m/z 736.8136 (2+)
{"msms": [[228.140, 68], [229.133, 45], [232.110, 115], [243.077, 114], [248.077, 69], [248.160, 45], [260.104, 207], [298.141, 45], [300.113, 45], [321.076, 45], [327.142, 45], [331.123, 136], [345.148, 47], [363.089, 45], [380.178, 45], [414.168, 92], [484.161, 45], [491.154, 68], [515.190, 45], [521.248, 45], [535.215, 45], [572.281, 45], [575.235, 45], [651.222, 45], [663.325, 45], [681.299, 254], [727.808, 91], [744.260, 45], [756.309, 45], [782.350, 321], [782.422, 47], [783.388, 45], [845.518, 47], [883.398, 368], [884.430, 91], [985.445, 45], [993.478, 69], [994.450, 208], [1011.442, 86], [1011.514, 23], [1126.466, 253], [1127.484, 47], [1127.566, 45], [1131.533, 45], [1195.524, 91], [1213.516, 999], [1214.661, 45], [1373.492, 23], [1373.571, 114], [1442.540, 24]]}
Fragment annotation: {"y(2) +TK": 248.160, "y(5) +C[+57.0215]C[+57.0215]L": 681.299, "y(6) +T": 782.350, "y(7) +T": 883.398, "y(8) +Q": 1011.442, "y(9) +D": 1126.466, "y(10) +S": 1213.516, "y(11) +C[+57.0215]": 1373.571, "b(2) +VC[+57.0215]": 260.104, "y(8)-NH3": 994.450, "y(10)-H2O": 1195.524, "a(2)": 232.110, "precursor-H2O++": 727.808, "internal SDQ": 331.123, "internal C[+57.0215]SDQ": 491.154}
Peptide: VC[+57.0215]SDQTTC[+57.0215]C[+57.0215]LTK
Est. probability: 0.99
Lower-ranked matches: none close
Modified residues: carbamidomethylation on C2, carbamidomethylation on C8 and carbamidomethylation on C9 | Elemental formula: C56H97N17O23S3 | Calculated monoisotopic mass: 1471.6105 Da | Error: +1.4 ppm | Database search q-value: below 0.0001

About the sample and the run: Sample source (organism): Oncorhynchus mykiss. Conditions of this sample: material: posterior intestinal mucosa; treatment: Yersinia ruckeri biotype 1 (CSF007-82) bath exposure; time: 3 days post exposure; extract: FASP tryptic digest. Peptides were generated by digestion with trypsin. Mass spectrometer used: TripleTOF 5600.